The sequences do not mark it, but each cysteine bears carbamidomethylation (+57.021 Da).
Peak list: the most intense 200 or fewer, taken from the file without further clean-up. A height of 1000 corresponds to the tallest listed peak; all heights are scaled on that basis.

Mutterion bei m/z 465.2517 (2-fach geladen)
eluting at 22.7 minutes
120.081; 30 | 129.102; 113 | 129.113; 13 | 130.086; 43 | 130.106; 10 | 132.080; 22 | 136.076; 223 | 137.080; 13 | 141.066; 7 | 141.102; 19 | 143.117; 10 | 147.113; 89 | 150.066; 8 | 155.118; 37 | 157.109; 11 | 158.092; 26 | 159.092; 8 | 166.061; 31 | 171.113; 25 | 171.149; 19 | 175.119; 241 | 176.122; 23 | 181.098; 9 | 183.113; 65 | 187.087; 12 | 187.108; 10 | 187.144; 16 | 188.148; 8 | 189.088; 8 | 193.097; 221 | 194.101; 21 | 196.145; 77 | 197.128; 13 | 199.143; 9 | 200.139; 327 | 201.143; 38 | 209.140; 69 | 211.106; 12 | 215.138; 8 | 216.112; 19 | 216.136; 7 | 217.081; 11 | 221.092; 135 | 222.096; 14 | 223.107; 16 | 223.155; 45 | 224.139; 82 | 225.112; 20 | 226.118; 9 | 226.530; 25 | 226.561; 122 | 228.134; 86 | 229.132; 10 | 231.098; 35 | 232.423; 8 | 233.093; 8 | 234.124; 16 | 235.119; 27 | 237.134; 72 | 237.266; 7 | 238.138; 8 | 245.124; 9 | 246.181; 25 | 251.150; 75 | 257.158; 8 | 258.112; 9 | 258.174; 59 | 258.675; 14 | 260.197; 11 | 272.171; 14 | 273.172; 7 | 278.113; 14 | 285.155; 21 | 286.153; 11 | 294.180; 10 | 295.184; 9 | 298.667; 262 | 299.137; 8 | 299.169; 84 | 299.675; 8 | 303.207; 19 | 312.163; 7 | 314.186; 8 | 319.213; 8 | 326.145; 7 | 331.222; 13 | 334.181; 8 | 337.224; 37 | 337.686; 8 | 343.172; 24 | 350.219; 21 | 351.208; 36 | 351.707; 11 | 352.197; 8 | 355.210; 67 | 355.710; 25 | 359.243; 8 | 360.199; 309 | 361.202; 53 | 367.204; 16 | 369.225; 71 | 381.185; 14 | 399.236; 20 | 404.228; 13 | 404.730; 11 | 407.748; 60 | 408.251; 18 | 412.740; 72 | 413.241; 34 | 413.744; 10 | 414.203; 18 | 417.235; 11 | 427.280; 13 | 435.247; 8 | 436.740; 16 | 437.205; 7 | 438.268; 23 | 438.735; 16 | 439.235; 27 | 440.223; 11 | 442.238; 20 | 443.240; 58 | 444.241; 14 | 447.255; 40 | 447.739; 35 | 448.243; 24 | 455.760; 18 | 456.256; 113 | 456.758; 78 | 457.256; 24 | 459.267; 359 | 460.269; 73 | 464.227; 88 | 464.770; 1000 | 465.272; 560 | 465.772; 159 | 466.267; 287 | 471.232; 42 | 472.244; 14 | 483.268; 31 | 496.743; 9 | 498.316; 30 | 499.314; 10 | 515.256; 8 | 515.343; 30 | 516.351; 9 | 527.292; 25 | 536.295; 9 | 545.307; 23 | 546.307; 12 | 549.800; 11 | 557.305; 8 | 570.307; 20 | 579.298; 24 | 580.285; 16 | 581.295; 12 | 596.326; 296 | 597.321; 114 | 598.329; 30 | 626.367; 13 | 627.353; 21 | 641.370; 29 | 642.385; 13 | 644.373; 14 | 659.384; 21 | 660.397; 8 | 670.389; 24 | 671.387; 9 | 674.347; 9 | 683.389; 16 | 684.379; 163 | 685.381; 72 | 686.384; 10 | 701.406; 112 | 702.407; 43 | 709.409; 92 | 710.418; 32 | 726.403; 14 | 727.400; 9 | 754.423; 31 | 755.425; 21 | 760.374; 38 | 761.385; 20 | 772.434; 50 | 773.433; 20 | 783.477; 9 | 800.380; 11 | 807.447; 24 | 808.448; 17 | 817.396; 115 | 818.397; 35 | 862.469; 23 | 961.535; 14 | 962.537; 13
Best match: GYLHVGGAR
Chance of being right: 99%
Molecular formula: C41H64N14O11
Theoretical neutral mass: 928.4879 Da
Error: +1.0 ppm
Matched intensity: 33%
Bonds covered: 6 of 8
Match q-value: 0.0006
Protein: Glutamate--tRNA ligase (gltX, H9UAR2)
Location: 17-25
Termini: one end was not made by the enzyme
Interpreted peaks: 459.27 y5, 360.20 y4, 596.33 y6, 298.67 y6^2+, 175.12 y1, 136.08 imm Y, 193.10 a2, 221.09 b2, 709.41 y7, 299.17 y6^2+ iso1, 251.15 LH internal, 460.27 y5 iso1, 237.13 HV internal, 209.14 HV-28 internal, 355.21 y7^2+, 443.24 a4, 361.20 y4 iso1, 223.16 LH-28 internal, 471.23 b4, 710.42 y7 iso1, 158.09 y1-17, 355.71 y7^2+ iso1, 343.17 y4-17, 579.30 y6-17, 176.12 y1 iso1, 194.10 a2 iso1, 285.16 VGGA internal, 350.22 LHV internal, 442.24 y5-17, 570.31 b5, 436.74 y8^2+, 222.10 b2 iso1, 444.24 a4 iso1, 129.11 imm R, 137.08 imm Y iso1, 286.15 y3-17, 157.11 y1-18, 229.13 y2-17, 238.14 HV internal iso1

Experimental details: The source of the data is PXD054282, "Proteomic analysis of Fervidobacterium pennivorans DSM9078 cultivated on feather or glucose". The sample analysed here came from Fervidobacterium pennivorans DSM 9078. Conditions of this sample: strain: DSM 9078; genome: CP003260. The protease here was trypsin. Instrument for these spectra: Orbitrap Exploris 480.